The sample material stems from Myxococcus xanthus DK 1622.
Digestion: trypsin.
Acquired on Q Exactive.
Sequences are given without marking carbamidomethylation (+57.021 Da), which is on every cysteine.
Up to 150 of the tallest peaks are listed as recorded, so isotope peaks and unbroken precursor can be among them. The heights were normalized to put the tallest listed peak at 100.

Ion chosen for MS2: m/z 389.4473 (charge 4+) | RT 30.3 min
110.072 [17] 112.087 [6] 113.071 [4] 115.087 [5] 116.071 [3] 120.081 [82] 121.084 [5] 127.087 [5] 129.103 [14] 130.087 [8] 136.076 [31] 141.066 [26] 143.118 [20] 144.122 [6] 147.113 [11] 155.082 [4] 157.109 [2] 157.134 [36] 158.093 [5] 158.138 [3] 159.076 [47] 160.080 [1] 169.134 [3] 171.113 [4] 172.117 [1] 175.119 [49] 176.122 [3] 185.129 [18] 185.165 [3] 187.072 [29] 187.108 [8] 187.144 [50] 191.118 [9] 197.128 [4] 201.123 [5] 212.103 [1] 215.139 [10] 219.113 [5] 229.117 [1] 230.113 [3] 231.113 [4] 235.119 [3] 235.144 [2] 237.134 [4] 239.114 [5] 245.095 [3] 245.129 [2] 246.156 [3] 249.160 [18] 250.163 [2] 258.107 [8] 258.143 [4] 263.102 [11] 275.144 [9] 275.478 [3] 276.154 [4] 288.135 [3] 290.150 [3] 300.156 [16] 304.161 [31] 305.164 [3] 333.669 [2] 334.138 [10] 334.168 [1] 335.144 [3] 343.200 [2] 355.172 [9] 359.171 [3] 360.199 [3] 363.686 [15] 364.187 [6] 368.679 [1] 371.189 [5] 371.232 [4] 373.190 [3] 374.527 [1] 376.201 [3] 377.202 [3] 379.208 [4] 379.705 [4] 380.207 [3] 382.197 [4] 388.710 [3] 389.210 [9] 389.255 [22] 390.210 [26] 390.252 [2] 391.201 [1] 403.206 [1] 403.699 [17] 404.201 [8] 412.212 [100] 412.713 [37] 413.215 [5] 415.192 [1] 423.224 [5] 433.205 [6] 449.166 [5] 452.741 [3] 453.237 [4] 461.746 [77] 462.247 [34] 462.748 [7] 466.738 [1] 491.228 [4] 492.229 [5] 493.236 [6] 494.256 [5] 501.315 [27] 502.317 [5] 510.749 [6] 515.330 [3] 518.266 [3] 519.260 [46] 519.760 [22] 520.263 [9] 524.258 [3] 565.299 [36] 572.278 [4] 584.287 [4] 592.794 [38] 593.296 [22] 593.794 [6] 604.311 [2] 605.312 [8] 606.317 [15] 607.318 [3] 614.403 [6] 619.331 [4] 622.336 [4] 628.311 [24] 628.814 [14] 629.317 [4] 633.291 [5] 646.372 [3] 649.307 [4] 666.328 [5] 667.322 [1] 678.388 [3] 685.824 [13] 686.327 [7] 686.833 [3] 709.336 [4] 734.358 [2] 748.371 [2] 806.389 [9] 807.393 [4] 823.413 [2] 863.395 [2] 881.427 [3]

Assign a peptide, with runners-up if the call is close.
LADAFDVPHREER
Match probability: 0.99

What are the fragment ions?
110.072 -> imm(H), 112.087 -> imm(R-NH3), 120.081 -> imm(F), 121.084 -> imm(F) 13C, 157.109 -> y1-H2O, 157.134 -> a2, 158.093 -> y1-NH3, 158.138 -> a2 13C, 159.076 -> int(AD-CO), 160.080 -> int(AD-CO) 13C, 169.134 -> int(VP-CO), 175.119 -> y1, 176.122 -> y1 13C, 185.129 -> b2, 187.072 -> int(AD), 191.118 -> int(AF-CO), 197.128 -> int(VP), 219.113 -> int(AF), 235.119 -> int(PH), 258.107 -> int(ADA), 263.102 -> int(FD), 275.144 -> y6 3+, 275.478 -> y6 3+ 13C, 300.156 -> b3, 304.161 -> y2, 305.164 -> y2 13C, 334.138 -> int(DAF), 335.144 -> int(DAF) 13C, 343.200 -> a4, 355.172 -> y5-NH3 2+, 363.686 -> y5 2+, 364.187 -> y5 2+ 13C, 371.189 -> b4, 403.206 -> y6-H2O 2+, 403.699 -> y6-NH3 2+, 404.201 -> y6-NH3 2+ 13C, 412.212 -> y6 2+, 412.713 -> y6 2+ 13C, 413.215 -> y6 2+ 13C2, 415.192 -> y3-H2O, 433.205 -> y3, 449.166 -> int(DAFD), 452.741 -> y7-H2O 2+, 453.237 -> y7-NH3 2+, 461.746 -> y7 2+, 462.247 -> y7 2+ 13C, 462.748 -> y7 2+ 13C2, 510.749 -> y8-NH3 2+, 518.266 -> b5, 519.260 -> y8 2+, 519.760 -> y8 2+ 13C, 520.263 -> int(PHRE), 572.278 -> y4-NH3, 592.794 -> y9 2+, 593.296 -> y9 2+ 13C, 593.794 -> y9 2+ 13C2, 628.311 -> y10 2+, 628.814 -> y10 2+ 13C, 629.317 -> y10 2+ 13C2, 633.291 -> b6, 649.307 -> int(PHREE), 685.824 -> y11 2+, 686.327 -> y11 2+ 13C, 686.833 -> y11 2+ 13C2, 709.336 -> y5-NH3, 806.389 -> y6-NH3, 807.393 -> y6-NH3 13C, 823.413 -> y6

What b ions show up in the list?
b2, b3, b4, b5 and b6.

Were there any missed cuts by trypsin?
Cleavage was missed after R10, for a total of 1.